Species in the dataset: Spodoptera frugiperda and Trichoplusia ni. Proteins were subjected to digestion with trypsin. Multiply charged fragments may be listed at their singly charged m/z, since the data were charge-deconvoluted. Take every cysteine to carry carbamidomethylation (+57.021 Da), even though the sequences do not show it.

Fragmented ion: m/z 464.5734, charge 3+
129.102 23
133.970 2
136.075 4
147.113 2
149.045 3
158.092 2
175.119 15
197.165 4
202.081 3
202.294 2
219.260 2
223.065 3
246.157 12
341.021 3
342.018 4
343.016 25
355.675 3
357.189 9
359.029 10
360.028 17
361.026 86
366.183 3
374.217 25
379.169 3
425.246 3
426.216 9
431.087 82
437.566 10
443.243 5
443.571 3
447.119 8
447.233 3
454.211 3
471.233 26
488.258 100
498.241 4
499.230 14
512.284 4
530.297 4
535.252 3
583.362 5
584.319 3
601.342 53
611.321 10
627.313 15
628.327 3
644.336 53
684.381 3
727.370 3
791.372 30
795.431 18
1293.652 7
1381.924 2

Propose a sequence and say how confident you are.
KINSSNM[+15.9949]LNQAR - very strong, 99%

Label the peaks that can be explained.
175.119 (y(1)), 246.157 (y(2)), 374.217 (y(3)), 488.258 (y(4)), 601.342 (y(5)), 530.297 (b(5)), 644.336 (b(6)), 791.372 (b(7)), 158.092 (y(1)-NH3), 357.189 (y(3)-NH3), 471.233 (y(4)-NH3), 584.319 (y(5)-NH3), 684.381 (y(6)-CH4SO), 366.183 (y(6)-NH3^2), 425.246 (b(4)-H2O), 512.284 (b(5)-H2O), 627.313 (b(6)-NH3), 727.370 (b(7)-CH4SO), 443.243 (parent-CH4SO^3), 202.081 (int NS)

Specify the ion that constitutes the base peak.
The peak at m/z 488.258 is assigned to y(4), which represents the last 4 residues (NQAR), charge 1+.

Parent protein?
V-type proton ATPase subunit E (LOC113499397, A0A7E5W4T6, Trichoplusia ni), residues 69 to 80.

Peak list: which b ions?
b5, b6 and b7.

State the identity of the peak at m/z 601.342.
m/z 601.342: y(5), the last 5 residues (LNQAR), charge 1+.